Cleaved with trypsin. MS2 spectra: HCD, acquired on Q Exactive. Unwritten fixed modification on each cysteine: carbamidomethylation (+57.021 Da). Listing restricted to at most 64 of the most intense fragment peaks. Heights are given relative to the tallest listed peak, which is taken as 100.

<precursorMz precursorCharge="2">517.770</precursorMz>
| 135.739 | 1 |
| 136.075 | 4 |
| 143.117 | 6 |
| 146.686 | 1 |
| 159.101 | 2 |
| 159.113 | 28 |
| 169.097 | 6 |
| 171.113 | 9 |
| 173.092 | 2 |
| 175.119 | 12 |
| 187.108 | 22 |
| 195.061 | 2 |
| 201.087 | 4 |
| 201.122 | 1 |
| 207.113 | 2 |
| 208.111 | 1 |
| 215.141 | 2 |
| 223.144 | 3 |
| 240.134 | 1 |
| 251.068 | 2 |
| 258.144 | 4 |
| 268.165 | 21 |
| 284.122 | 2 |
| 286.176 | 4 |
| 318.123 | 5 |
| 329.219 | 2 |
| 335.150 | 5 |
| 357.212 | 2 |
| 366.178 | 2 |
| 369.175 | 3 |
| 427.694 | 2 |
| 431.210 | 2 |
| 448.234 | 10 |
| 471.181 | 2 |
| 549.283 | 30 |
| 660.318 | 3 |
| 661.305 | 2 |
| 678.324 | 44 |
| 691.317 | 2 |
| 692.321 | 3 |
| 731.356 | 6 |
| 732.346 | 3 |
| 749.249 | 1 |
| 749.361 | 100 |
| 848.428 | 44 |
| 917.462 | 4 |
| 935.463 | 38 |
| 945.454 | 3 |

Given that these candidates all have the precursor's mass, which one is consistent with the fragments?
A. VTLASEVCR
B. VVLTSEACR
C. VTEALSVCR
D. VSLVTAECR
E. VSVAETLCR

E, sequence VSVAETLCR.

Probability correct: 0.99
Explained peaks:
175.119 → y1
335.150 → y2
448.234 → y3
549.283 → y4
678.324 → y5
749.361 → y6
848.428 → y7
935.463 → y8
187.108 → b2
286.176 → b3
357.212 → b4
318.123 → y2-17
431.210 → y3-17
660.318 → y5-18
731.356 → y6-18
366.178 → y6-18^2
169.097 → b2-18
268.165 → b3-18
159.113 → a2
329.219 → a4
143.117 → int. VA-28
171.113 → int. VA
173.092 → int. AE-28
201.087 → int. AE
215.141 → int. TL
240.134 → int. SVA-18
258.144 → int. SVA